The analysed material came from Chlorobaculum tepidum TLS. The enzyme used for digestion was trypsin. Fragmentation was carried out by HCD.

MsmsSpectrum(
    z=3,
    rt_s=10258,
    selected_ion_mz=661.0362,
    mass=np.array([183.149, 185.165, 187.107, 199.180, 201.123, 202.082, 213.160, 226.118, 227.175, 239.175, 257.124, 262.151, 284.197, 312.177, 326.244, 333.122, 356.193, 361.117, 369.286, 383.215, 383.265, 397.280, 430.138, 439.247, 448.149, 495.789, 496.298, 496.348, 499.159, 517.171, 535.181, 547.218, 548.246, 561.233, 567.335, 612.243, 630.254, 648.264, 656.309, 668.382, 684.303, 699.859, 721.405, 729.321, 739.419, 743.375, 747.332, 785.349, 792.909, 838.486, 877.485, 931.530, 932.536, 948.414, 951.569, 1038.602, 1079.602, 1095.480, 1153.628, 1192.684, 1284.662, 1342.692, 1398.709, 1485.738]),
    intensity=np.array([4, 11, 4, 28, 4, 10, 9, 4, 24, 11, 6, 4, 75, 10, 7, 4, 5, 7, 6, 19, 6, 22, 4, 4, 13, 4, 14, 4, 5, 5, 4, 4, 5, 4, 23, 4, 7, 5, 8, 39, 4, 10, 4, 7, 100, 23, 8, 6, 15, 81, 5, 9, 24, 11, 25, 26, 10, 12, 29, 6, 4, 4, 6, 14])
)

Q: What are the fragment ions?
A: {"y2 +HR": 312.18, "y3 +A": 383.22, "y4 +L": 496.30, "y5 +A": 567.34, "y6 +T": 668.38, "y7 +A": 739.42, "y8 +V": 838.49, "y9 +L": 951.57, "y10 +S": 1038.60, "y11 +D": 1153.63, "y12 +M": 1284.66, "y14 +GG": 1398.71, "y14++": 699.86, "y15 +S": 1485.74, "y15++": 743.38, "y16++ +V": 792.91, "b3 +AVL": 284.20, "b4 +L": 397.28, "b5 +V": 496.35, "y7-H2O": 721.41, "a4": 369.29, "VL-CO internal": 185.17, "VS internal": 187.11, "LL-CO internal": 199.18, "SL internal": 201.12, "SGG internal": 202.08, "VL internal": 213.16, "LL internal": 227.18, "VLL internal": 326.24, "SGGM internal": 333.12, "GGMD internal": 361.12}

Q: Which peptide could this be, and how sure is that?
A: AVLLVSGGMDSLVATALAHR - 0.99

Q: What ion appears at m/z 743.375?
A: Assignment for m/z 743.375: y15++, i.e. the last 15 residues (SGGMDSLVATALAHR), charge 2+.